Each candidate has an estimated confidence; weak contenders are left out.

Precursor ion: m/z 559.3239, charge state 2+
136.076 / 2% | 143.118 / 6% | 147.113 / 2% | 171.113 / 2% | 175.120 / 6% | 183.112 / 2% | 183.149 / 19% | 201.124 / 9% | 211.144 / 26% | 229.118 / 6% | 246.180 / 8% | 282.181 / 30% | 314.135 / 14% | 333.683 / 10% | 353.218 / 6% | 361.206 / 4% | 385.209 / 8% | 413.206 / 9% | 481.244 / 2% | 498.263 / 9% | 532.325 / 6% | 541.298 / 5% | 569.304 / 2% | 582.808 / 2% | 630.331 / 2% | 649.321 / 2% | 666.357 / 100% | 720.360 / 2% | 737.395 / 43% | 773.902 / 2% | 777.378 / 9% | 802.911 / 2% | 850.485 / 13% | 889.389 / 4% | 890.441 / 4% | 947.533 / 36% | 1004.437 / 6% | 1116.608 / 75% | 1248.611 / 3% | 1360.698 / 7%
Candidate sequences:
1. AVPLAPAPPER (prob. 0.99)
Monoisotopic mass: 1116.6291 Da; Bond coverage: 7 of 10; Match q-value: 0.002; Source protein: ubiquitinyl hydrolase 1 (LOC113503194, A0A7E5WL47); Species: Trichoplusia ni; Neutral mass: 1116.633 Da
Peak labels:
175.120  y1
498.263  y4
569.304  y5
666.357  y6
333.683  y6^2
737.395  y7
850.485  y8
947.533  y9
171.113  b2
481.244  y4-17
143.118  a2
183.149  int(PL-28)
211.144  int(PL)
282.181  int(PLA)
353.218  int(LAPA)

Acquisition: Species listed for the study: Spodoptera frugiperda and Trichoplusia ni. Sample conditions: strain: High Five; material: cells; extract: tryptic peptides, high pH reversed-phase prefractionated; method: MaxQuant Andromeda peak list, HCD FTMS. Digestion: trypsin. Peaks come from MaxQuant's processed lists, in which most multiply charged fragments are given as 1+.